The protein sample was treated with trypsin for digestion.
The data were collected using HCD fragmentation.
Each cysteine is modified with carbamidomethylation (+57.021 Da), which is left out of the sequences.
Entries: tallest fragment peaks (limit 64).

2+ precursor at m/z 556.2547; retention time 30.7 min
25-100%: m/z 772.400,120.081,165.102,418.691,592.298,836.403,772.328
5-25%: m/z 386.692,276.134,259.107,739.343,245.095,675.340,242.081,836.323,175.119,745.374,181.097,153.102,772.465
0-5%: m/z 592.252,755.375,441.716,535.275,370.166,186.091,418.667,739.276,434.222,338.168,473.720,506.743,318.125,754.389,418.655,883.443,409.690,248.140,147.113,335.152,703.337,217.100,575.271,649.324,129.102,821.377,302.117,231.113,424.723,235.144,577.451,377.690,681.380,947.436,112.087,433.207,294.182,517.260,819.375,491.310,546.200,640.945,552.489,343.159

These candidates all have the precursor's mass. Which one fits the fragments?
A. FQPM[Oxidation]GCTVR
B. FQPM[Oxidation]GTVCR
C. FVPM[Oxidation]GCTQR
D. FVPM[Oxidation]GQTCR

Select B (FQPM[Oxidation]GTVCR). b and y ions with a match: 6 for A, 8 for B, 1 for C and 2 for D.

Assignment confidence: very high, 99%
Fragment annotation:
* 112.087 = imm(R-NH3)
* 120.081 = imm(F)
* 175.119 = y(1)
* 248.140 = a(2)
* 259.107 = b(2)-NH3
* 276.134 = b(2)
* 302.117 = internal PM[Oxidation]G
* 318.125 = y(2)-NH3
* 335.152 = y(2)
* 338.168 = y(6)-CH4SO++
* 370.166 = y(6)++
* 386.692 = y(7)-CH4SO++
* 409.690 = y(7)-H2O++
* 418.691 = y(7)++
* 434.222 = y(3)
* 473.720 = y(8)-H2O++
* 517.260 = y(4)-H2O
* 535.275 = y(4)
* 575.271 = y(5)-NH3
* 592.298 = y(5)